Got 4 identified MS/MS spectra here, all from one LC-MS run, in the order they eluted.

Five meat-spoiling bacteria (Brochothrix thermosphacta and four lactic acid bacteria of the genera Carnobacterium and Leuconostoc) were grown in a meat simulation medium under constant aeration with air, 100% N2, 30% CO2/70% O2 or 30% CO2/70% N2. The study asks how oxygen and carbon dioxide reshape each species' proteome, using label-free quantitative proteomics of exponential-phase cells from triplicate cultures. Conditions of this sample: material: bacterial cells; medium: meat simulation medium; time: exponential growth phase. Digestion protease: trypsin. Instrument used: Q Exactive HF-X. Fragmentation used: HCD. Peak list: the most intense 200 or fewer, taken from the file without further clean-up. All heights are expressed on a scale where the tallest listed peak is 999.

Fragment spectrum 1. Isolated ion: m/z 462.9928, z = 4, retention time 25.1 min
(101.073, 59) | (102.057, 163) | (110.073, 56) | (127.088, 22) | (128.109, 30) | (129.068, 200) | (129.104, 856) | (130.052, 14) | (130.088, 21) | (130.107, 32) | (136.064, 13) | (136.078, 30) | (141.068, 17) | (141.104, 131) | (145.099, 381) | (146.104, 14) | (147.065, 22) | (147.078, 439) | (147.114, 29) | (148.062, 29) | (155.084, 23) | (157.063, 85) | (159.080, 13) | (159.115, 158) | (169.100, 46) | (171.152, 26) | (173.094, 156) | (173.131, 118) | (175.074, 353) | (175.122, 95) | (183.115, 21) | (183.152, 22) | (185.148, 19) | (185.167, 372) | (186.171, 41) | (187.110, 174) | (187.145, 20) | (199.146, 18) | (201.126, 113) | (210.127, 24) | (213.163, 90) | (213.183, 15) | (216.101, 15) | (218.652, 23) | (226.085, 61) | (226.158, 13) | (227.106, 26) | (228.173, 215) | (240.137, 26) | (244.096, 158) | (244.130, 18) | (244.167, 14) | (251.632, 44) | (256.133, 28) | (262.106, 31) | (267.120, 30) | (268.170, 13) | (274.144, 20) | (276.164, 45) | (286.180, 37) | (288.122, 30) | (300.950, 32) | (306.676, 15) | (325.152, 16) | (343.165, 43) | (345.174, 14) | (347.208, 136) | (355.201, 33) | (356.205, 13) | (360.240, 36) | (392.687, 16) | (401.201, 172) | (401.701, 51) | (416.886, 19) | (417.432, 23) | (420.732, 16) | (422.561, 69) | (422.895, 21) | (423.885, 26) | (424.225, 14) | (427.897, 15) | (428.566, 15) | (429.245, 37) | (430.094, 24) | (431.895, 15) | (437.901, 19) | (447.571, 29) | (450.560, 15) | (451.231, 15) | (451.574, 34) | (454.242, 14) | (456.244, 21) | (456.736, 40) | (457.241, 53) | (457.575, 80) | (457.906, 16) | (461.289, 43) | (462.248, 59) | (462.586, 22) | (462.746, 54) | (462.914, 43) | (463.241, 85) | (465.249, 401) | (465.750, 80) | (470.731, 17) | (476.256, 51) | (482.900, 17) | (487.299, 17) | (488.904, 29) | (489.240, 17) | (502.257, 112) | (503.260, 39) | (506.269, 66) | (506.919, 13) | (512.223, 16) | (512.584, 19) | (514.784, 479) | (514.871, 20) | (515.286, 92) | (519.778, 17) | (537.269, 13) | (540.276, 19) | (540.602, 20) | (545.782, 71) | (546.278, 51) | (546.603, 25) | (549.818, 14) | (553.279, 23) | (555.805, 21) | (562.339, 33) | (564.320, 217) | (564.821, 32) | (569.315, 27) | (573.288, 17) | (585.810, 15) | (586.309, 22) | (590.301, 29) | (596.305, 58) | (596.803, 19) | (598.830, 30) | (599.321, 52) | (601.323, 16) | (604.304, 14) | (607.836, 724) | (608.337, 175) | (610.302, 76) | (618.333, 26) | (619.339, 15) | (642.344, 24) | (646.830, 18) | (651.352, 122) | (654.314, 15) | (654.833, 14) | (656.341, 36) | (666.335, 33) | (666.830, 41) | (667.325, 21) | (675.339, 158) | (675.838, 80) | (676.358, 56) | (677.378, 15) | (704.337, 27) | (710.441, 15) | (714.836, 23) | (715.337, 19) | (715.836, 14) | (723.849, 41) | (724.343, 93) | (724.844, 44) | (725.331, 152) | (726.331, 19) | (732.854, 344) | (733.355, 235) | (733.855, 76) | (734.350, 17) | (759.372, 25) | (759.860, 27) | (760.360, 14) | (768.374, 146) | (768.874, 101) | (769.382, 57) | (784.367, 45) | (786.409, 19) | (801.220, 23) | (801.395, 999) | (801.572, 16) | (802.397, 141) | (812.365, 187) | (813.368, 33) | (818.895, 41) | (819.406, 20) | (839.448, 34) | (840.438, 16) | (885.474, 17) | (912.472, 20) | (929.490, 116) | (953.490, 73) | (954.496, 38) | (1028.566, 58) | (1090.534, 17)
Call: IVTADGTTHNYNTTGKR
How sure: 99%
Other possibilities: none in contention
Elemental formula: C77H125N25O28
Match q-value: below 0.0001
Explained peaks: imm H 110.073, imm Y 136.078, y1 175.122, a2 185.167, a2 isotope 186.171, b2 213.163, y3 360.240, y12³⁺ 450.560, y4 461.289, y13³⁺ 488.904, y13³⁺ isotope 489.240, y14³⁺ 512.584, y9-NH3²⁺ 537.269, y9²⁺ 545.782, y5 562.339, y10²⁺ 596.305, y10²⁺ isotope 596.803, y11²⁺ 646.830, y12-H2O²⁺ 666.335, y12-NH3²⁺ 666.830, y12²⁺ 675.339, y12²⁺ isotope 675.838, y13-H2O²⁺ 723.849, y13-NH3²⁺ 724.343, y13-NH3²⁺ isotope 724.844, y13²⁺ 732.854, y13²⁺ isotope 733.355, y13²⁺ 2nd isotope 733.855, y14-H2O²⁺ 759.372, y14-NH3²⁺ 759.860, y14-NH3²⁺ isotope 760.360, y14²⁺ 768.374, y14²⁺ isotope 768.874, y14²⁺ 2nd isotope 769.382, y15²⁺ 818.895, y7 839.448, y8 953.490, y8 isotope 954.496

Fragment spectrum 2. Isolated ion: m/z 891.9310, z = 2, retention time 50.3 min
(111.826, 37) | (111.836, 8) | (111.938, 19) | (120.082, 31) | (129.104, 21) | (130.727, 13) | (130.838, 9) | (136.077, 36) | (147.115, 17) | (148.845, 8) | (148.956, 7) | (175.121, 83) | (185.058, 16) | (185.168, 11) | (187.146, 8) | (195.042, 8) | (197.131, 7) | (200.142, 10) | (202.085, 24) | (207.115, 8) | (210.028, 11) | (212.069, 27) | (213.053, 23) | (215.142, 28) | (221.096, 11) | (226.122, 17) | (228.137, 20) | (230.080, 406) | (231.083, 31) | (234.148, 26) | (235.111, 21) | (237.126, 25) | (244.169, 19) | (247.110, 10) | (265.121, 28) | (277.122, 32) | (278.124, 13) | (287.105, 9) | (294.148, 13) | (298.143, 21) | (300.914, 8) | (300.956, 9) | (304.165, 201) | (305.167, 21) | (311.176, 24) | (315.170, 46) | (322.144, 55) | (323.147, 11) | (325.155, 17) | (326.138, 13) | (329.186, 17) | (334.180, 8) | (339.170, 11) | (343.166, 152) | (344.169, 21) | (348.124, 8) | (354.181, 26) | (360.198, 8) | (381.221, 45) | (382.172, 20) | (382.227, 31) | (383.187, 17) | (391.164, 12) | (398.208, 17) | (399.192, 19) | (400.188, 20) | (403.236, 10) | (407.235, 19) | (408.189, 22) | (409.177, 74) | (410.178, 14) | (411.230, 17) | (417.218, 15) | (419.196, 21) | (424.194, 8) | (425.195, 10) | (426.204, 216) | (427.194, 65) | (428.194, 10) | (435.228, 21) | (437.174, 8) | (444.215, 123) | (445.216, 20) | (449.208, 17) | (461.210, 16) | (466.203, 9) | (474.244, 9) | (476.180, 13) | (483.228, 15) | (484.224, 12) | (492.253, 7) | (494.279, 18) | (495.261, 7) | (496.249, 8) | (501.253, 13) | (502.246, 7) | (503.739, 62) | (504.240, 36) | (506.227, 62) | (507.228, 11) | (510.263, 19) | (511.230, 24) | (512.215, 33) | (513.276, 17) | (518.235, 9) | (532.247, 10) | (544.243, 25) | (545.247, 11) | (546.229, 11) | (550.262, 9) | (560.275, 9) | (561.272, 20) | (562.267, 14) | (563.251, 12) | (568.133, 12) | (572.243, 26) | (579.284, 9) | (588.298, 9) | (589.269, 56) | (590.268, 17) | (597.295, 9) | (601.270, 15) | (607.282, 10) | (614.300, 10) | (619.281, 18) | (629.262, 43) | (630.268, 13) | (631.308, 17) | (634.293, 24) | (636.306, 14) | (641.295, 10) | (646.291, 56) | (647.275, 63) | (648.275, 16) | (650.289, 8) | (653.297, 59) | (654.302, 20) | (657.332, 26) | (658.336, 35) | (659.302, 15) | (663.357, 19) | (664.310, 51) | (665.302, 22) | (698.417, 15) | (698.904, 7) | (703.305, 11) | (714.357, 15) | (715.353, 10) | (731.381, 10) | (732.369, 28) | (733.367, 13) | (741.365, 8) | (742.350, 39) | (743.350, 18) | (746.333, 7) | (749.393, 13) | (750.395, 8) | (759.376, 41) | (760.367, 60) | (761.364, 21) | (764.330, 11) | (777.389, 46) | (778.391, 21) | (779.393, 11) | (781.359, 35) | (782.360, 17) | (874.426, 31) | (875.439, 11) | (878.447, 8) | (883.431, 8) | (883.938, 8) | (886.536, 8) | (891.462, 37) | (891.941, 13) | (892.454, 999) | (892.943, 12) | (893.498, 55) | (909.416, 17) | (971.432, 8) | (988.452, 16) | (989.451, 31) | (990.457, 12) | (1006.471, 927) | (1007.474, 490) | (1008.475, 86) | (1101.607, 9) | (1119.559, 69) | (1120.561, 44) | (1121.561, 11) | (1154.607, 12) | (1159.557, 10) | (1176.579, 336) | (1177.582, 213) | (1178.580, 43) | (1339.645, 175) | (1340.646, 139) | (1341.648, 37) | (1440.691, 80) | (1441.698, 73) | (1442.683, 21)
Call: DNLTYGLPQQFSDER
How sure: 99%
Other possibilities: none in contention
Elemental formula: C77H115N21O28
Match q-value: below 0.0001
Explained peaks: imm F 120.082, imm Y 136.077, y1 175.121, internal-LT-CO 187.146, internal-LT-H2O 197.131, internal-NL-CO 200.142, a2 202.085, internal-FS-CO 207.115, b2-H2O 212.069, b2-NH3 213.053, internal-LT 215.142, internal-YG 221.096, internal-PQ 226.122, internal-NL 228.137, b2 230.080, b2 isotope 231.083, internal-FS 235.111, internal-TY-CO 237.126, internal-TY-H2O 247.110, internal-TY 265.121, y2 304.165, y2 isotope 305.167, internal-NLT-H2O 311.176, a3 315.170, internal-TYG 322.144, internal-TYG isotope 323.147, b3-H2O 325.155, b3-NH3 326.138, internal-NLT 329.186, internal-YGL 334.180, b3 343.166, b3 isotope 344.169, internal-PQQ 354.181, y3 419.196, b4-H2O 426.204, internal-LTYG 435.228, b4 444.215, b4 isotope 445.216, internal-NLTY 492.253, internal-PQQF 501.253, y8²⁺ 503.739, y8²⁺ isotope 504.240, y4 506.227, y4 isotope 507.228, a5 579.284, b5-H2O 589.269, b5-H2O isotope 590.268, b5 607.282, b6-H2O 646.291, b6-NH3 647.275, b6-NH3 isotope 648.275, y5 653.297, y5 isotope 654.302, a7 749.393, a7 isotope 750.395, b7-H2O 759.376, b7-NH3 760.367, b7-NH3 isotope 761.364, y6-NH3 764.330, b7 777.389, b7 isotope 778.391, b7 2nd isotope 779.393, y6 781.359, y6 isotope 782.360, y7 909.416, y8-H2O 988.452, y8-NH3 989.451, y8-NH3 isotope 990.457, y8 1006.471, y8 isotope 1007.474, y8 2nd isotope 1008.475, y9 1119.559, y9 isotope 1120.561, y9 2nd isotope 1121.561, y10-NH3 1159.557, y10 1176.579, y10 isotope 1177.582, y10 2nd isotope 1178.580, y11 1339.645, y11 isotope 1340.646, y11 2nd isotope 1341.648, y12 1440.691, y12 isotope 1441.698

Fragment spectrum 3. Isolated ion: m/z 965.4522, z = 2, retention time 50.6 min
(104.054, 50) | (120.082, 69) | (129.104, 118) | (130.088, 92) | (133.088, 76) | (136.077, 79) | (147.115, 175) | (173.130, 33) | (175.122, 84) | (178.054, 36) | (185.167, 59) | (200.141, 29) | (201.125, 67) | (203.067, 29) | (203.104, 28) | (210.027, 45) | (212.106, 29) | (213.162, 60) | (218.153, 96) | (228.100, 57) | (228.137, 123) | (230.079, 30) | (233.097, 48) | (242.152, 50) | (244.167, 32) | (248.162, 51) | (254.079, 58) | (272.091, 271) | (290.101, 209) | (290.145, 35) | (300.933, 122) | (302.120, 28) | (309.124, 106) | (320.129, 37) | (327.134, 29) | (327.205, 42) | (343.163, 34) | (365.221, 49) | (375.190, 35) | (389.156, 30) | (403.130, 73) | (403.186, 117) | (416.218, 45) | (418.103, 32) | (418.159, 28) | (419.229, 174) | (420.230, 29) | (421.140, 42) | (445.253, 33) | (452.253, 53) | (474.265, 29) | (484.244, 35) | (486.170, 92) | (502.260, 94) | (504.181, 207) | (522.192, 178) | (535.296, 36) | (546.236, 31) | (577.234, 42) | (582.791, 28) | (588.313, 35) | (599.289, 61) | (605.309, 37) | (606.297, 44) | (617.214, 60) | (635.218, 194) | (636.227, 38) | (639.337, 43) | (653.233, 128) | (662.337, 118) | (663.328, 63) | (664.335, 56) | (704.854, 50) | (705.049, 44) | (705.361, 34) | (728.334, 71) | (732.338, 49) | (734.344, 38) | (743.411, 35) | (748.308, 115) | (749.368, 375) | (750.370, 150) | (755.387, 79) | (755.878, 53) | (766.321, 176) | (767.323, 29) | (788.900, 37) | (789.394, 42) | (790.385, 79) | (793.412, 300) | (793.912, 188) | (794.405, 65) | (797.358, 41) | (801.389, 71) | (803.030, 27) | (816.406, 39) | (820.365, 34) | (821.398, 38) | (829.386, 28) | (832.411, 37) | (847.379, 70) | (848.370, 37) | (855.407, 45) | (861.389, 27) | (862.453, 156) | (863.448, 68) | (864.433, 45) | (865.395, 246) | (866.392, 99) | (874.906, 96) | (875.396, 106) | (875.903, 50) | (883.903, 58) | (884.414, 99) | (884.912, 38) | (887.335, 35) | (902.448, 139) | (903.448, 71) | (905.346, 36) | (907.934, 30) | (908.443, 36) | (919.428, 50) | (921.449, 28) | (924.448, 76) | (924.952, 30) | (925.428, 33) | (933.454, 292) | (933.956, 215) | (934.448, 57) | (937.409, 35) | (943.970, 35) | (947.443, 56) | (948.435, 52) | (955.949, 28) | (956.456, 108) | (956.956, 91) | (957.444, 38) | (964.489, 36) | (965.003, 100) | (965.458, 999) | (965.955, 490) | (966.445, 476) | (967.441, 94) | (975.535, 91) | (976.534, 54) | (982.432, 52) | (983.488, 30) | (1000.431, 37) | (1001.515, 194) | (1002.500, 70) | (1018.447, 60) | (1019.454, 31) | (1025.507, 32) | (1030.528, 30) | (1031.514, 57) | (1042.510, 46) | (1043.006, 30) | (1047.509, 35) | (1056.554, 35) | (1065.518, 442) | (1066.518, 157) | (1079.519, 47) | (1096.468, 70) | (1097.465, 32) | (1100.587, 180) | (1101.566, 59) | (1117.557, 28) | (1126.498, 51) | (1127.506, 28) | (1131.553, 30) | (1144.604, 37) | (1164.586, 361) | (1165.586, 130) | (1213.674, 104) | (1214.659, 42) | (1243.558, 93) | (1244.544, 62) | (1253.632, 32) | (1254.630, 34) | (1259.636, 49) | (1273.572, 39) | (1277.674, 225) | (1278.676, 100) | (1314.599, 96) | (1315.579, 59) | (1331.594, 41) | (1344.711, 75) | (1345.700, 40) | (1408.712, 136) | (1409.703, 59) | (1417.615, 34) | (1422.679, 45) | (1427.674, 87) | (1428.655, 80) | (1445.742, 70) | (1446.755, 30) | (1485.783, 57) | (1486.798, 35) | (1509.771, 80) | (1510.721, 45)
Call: DSSMTMLVVTHEM(ox)SFAK
How sure: 99%
Other possibilities: none in contention
Elemental formula: C81H132N20O28S3
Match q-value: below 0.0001
Explained peaks: imm M 104.054, imm F 120.082, y1-H2O 129.104, y1-NH3 130.088, y1 147.115, internal-LV-CO 185.167, y2-H2O 200.141, y2-NH3 201.125, b2 203.067, internal-LV 213.162, y2 218.153, internal-MT 233.097, b3-H2O 272.091, b3 290.101, internal-SMT-H2O 302.120, internal-SMT 320.129, y3 365.221, b4-H2O 403.130, b4 421.140, internal-TMLV 445.253, y4 452.253, b5-H2O 504.181, b5 522.192, y5-CH4SO 535.296, y10²⁺ 582.791, y5 599.289, b6-H2O 635.218, b6-H2O isotope 636.227, y11²⁺ 639.337, b6 653.233, y6-CH4SO 664.335, y12²⁺ 704.854, y12²⁺ isotope 705.361, y6 728.334, b7-H2O 748.308, y13²⁺ 755.387, b7 766.321, b7 isotope 767.323, b8-H2O 847.379, y7-NH3 848.370, y15-H2O²⁺ 855.407, y15²⁺ 864.433, b8 865.395, b8 isotope 866.392, y8-CH4SO 902.448, y8-CH4SO isotope 903.448, y16²⁺ 907.934, y16²⁺ isotope 908.443, parent-CH4SO²⁺ 933.454, parent-CH4SO²⁺ isotope 933.956, parent-H2O²⁺ 956.456, parent-H2O²⁺ isotope 956.956, parent²⁺ 965.458, parent²⁺ isotope 965.955, y9-CH4SO 1001.515, b10-H2O 1047.509, y9 1065.518, y9 isotope 1066.518, y10-CH4SO 1100.587, y10 1164.586, y10 isotope 1165.586, y11-CH4SO 1213.674, y11-H2O 1259.636, y11 1277.674, y11 isotope 1278.676, b12 1331.594, y12-CH4SO 1344.711, y12 1408.712, y12 isotope 1409.703, y13 1509.771

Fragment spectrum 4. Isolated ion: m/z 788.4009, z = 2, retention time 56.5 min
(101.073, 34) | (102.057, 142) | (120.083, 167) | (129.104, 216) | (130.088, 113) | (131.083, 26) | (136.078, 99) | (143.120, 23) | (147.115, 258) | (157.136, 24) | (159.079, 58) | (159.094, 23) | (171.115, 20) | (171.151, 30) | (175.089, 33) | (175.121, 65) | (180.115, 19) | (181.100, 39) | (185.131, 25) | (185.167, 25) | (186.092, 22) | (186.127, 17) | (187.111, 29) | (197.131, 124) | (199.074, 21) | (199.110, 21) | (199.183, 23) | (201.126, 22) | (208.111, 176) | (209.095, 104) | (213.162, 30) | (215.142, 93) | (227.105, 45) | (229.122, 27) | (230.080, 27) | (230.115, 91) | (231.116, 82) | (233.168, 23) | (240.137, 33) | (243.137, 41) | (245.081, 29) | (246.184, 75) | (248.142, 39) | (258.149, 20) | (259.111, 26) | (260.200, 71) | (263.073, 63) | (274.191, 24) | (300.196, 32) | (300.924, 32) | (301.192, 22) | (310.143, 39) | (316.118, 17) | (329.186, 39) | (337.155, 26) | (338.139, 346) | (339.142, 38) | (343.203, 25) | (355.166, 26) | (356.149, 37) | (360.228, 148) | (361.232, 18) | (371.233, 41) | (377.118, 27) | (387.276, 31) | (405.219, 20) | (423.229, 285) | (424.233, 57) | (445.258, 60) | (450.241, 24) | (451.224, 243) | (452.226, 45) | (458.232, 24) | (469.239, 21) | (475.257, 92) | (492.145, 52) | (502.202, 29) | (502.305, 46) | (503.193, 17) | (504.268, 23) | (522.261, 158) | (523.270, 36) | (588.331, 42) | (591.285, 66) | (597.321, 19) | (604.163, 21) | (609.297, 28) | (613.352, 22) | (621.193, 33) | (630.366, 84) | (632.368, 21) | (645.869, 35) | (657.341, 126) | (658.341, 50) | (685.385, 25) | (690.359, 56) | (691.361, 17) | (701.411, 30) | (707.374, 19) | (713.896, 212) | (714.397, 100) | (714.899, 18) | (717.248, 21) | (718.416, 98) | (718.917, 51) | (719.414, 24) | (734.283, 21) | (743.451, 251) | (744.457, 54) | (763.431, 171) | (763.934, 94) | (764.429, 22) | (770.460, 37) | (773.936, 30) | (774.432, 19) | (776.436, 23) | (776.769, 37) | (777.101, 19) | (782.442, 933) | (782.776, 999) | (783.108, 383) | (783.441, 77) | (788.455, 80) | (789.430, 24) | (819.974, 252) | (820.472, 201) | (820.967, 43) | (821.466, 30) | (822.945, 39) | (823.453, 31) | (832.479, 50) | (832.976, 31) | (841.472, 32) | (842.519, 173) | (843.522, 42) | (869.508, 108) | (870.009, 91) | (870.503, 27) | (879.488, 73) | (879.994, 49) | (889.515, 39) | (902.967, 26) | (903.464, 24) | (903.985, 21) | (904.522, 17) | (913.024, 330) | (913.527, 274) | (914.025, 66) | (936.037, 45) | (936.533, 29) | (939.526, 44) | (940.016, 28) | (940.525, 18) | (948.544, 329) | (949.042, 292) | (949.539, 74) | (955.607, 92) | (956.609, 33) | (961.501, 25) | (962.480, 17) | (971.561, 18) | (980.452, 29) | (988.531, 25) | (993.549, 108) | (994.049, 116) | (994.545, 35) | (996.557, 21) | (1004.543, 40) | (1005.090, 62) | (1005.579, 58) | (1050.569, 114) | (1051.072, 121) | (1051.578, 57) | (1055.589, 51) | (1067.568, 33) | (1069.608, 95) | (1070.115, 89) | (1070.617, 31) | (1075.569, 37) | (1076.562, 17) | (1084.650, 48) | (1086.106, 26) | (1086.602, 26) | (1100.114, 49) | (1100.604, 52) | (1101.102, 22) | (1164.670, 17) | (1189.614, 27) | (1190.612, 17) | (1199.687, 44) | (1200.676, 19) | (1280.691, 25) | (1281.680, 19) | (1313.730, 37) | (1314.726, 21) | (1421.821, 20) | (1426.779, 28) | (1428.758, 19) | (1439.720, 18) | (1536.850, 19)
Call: M(ox)DNDELVLQDLVR
How sure: 90%
Other possibilities: none in contention
Elemental formula: C65H110N18O25S
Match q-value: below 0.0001
Explained peaks: imm Q 101.073, imm E 102.057, y1 175.121, b2-CH4SO 199.074, b2 263.073, y2 274.191, b3 377.118, y3 387.276, b4 492.145, y4 502.305, b5-NH3 604.163, b5 621.193, y5 630.366, b6-NH3 717.248, b6 734.283, y6 743.451, y6 isotope 744.457, y7 842.519, y7 isotope 843.522, y8 955.607, y8 isotope 956.609, y9 1084.650, y10 1199.687, y11 1313.730, y11 isotope 1314.726, y12 1428.758
Apparently also in the isolation window: QPEIASVIVGASRPEQLIDNVK, charge 3, m/z 788.45; its peaks: y1 147.115, y2 246.184, b3 355.166, y3 360.228, y4 475.257, y9 1055.589, y13 1426.779